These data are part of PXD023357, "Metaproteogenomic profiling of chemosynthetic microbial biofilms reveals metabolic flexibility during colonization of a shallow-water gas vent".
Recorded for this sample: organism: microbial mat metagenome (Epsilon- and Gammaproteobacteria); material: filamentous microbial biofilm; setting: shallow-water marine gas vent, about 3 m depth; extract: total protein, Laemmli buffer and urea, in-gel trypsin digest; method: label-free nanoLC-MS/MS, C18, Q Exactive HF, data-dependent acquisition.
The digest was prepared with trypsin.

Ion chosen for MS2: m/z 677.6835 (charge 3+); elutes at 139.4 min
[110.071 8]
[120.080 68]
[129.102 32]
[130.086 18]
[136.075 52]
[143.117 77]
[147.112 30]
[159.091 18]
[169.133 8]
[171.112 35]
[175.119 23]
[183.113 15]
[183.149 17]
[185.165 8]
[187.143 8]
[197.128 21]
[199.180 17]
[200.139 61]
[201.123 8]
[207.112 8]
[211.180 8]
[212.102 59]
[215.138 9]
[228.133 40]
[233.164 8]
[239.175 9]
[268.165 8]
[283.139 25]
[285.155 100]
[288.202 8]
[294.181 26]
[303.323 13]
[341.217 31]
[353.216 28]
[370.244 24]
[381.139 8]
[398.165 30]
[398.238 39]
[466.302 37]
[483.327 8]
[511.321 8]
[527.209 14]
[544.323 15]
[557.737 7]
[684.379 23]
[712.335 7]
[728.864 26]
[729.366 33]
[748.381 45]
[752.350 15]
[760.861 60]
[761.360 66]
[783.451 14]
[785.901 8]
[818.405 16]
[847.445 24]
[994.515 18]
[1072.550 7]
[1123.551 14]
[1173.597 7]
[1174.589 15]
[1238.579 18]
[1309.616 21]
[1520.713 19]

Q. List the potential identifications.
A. GLNLLPNADEFVGM[Oxidation]HIFK
Est. probability: 0.99
Alternatives: none in contention

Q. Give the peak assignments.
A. 285.16 (b3+); 143.12 (a2+); 120.08 (Imm-F); 761.36 (y13++ isotope); 200.14 (internal LN-CO); 760.86 (y13++); 212.10 (internal PN); 748.38 (y6+); 228.13 (internal LN); 398.24 (b4+); 171.11 (b2+); 729.37 (y13-CH4SO++ isotope); 129.10 (y1-H2O+); 341.22 (internal LNL); 398.17 (internal PNAD); 147.11 (y1+); 728.86 (y13-CH4SO++); 294.18 (y2+); 283.14 (internal PNA); 847.45 (y7+); 370.24 (a4+); 684.38 (y6-CH4SO+); 1309.62 (y11+); 1520.71 (y13+); 130.09 (y1-NH3+); 1238.58 (y10+); 994.52 (y8+); 1174.59 (y10-CH4SO+); 752.35 (y13-NH3++); 544.32 (y4+); 783.45 (y7-CH4SO+); 527.21 (internal PNADE); 1123.55 (y9+); 511.32 (b5+); 483.33 (a5+); 110.07 (Imm-H); 712.34 (y12++)

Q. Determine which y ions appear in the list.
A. y1, y2, y4, y6, y7, y8, y9, y10, y11, y12 and y13.

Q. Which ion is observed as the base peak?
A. The peak at m/z 285.155 belongs to b3+, i.e. the first 3 residues (GLN), charge 1+.

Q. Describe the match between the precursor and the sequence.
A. That is an error of -0.4 ppm, since the calculated m/z is 677.6838.

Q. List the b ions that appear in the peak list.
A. b2, b3, b4 and b5.